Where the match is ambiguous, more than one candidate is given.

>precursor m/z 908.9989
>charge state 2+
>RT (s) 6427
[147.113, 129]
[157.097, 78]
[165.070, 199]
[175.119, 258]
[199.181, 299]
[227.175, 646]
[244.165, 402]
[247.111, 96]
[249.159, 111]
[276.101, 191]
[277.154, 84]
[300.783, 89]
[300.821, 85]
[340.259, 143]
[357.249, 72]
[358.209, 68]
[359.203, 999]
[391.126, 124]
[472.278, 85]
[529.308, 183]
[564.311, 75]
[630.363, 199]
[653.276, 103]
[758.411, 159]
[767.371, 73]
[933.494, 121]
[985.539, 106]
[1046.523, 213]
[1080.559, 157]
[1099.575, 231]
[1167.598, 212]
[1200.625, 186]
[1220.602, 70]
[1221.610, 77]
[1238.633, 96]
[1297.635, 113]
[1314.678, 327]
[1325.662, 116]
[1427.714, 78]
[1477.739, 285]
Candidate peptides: {"LLIYNTNNLQTGIPSR": "99%"}
Mods: none
Monoisotopic mass: 1815.9843 Da
Precursor mass error: -0.6 ppm
Bond coverage: 11 of 15
Observed mass: 1815.983 Da
Residues the ladder does not order: N8-L9, G12-I13, P14-S15
Labelled peaks: y1 +R (175.119) | y3 +PS (359.203) | y5 +GI (529.308) | y6 +T (630.363) | y7 +Q (758.411) | y9 +NL (985.539) | y10 +N (1099.575) | y11 +T (1200.625) | y12 +N (1314.678) | y13 +Y (1477.739) | b2 +LL (227.175) | b3 +I (340.259) | y12-NH3 (1297.635) | a2 (199.181) | IY-CO internal (249.159) | IY internal (277.154)

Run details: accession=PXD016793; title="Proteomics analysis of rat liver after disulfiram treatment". Material from Rattus norvegicus was analysed. Sample details: strain: Sprague-Dawley; material: liver; treatment: none (standard diet alone); dose: 0 mg/kg body weight; medium: standard diet; time: 12 weeks. Digestion enzyme: trypsin. Instrument used: Q Exactive. Fragmentation used: HCD.